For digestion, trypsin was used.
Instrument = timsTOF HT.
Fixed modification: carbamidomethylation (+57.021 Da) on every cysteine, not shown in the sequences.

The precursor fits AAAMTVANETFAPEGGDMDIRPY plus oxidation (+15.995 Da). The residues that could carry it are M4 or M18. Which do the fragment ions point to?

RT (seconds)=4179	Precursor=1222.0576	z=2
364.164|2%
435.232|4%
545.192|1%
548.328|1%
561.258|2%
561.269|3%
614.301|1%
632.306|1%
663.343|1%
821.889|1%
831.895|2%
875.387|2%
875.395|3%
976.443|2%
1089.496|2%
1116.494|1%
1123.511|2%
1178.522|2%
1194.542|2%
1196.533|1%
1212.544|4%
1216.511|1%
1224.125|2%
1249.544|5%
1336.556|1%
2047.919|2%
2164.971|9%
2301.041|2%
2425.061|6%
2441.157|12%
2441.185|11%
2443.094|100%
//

b6 at 561.269, b9 at 875.395 and y11 at 1249.544: consistent with M4, not with M18. It sits on M4: AAAM[+15.9949]TVANETFAPEGGDMDIRPY.

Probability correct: 99%
Peak assignments:
| m/z | ion |
|---|---|
| 435.232 | y3 |
| 548.328 | y4 |
| 561.269 | b6 |
| 614.301 | b7-H2O |
| 632.306 | b7 |
| 663.343 | y5 |
| 875.395 | b9 |
| 976.443 | b10 |
| 1123.511 | b11 |
| 1194.542 | b12 |
| 1249.544 | y11 |
| 2164.971 | b21 |
| 2301.041 | y21 |
| 2443.094 | precursor |